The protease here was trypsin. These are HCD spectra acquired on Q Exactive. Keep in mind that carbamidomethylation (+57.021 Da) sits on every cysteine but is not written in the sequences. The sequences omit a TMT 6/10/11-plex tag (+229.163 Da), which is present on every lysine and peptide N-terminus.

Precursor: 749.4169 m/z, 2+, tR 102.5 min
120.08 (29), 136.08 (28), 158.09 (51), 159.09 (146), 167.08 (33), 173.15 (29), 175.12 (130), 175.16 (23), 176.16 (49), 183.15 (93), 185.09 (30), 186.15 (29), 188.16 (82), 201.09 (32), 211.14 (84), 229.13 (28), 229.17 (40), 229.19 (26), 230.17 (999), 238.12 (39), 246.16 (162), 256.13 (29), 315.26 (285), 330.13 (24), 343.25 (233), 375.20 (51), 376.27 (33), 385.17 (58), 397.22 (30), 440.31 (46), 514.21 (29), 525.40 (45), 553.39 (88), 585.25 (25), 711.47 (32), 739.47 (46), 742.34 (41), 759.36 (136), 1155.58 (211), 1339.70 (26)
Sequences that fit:
* LPLWPSEEAAR (prob. 98%)
Elemental formula: C66[13C]4H109N16[15N]O19
Share of listed intensity explained: 84%
Cleavages seen: 6 of 10
Explained peaks:
175.12: y1
246.16: y2
759.36: y7
1155.58: y10
343.25: b1
440.31: b2
553.39: b3
739.47: b4
158.09: y1-17
229.13: y2-17
742.34: y7-17
315.26: a1
525.40: a3
711.47: a4
167.08: int(PS-18)
183.15: int(PL-28)
185.09: int(PS)
201.09: int(EA)
211.14: int(PL)
330.13: int(EEA)
397.22: int(PLW)
514.21: int(PSEEA)
585.25: int(PSEEAA)
159.09: imm W
230.17: whole tag